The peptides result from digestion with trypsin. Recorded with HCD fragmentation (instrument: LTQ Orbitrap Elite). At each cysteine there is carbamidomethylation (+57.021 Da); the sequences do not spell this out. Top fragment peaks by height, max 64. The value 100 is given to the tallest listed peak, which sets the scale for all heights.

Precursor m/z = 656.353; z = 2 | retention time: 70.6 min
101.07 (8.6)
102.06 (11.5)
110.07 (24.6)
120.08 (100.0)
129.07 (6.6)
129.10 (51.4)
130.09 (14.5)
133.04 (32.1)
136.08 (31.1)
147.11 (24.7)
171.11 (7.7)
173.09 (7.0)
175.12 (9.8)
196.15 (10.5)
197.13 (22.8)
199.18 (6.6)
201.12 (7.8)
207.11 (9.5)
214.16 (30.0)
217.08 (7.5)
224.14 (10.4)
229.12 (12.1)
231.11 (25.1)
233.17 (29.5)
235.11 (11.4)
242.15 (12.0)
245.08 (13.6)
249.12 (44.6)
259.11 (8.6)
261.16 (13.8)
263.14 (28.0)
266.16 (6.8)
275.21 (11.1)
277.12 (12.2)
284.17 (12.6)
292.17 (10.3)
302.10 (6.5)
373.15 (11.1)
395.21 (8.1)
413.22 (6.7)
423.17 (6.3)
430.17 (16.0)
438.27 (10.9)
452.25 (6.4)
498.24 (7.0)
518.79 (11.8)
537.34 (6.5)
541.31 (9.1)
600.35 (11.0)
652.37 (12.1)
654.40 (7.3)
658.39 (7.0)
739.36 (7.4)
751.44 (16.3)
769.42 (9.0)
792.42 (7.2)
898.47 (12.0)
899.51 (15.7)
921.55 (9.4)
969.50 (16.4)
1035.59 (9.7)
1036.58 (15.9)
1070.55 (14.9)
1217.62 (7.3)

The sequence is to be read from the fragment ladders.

Taking the precursor at m/z 656.353 with its charge of 2+, we get a neutral mass of 1310.691 Da.

y series, C-terminal residue first, counted from water plus a proton (19.018):
y1 147.11: +128.09 = K
y2 275.21: +128.10 = K
y3 438.27: +163.06 = Y
y4 537.34: +99.07 = V
y5 652.37: +115.03 = D
y6 751.44: +99.07 = V
y8 921.55: +170.11 = a gap consistent with A + V, or G + L/I
y9 1035.59: +114.04 = N
Delta (MH+ - last y): 276.11 = a gap consistent with E + F

Reading, N- to C-terminus: (276.11 Da)N(170.11 Da)VDVYKK (unresolved stretches are given as masses).

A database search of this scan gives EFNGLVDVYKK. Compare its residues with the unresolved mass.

Gap 276.11 -> EF (276.111)
Gap 170.11 -> GL (170.106)
Calculated mass 1310.687 Da; observed 1310.691 Da.

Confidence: high
Explained peaks:
ion	m/z
a1	102.06
imm F	120.08
y1-H2O	129.10
y1-NH3	130.09
imm Y	136.08
y1	147.11
a2	249.12
b2-H2O	259.11
y2	275.21
b2	277.12
b3-H2O	373.15
b4-H2O	430.17
y3	438.27
y4	537.34
y5	652.37
y6	751.44
y8	921.55
y9	1035.59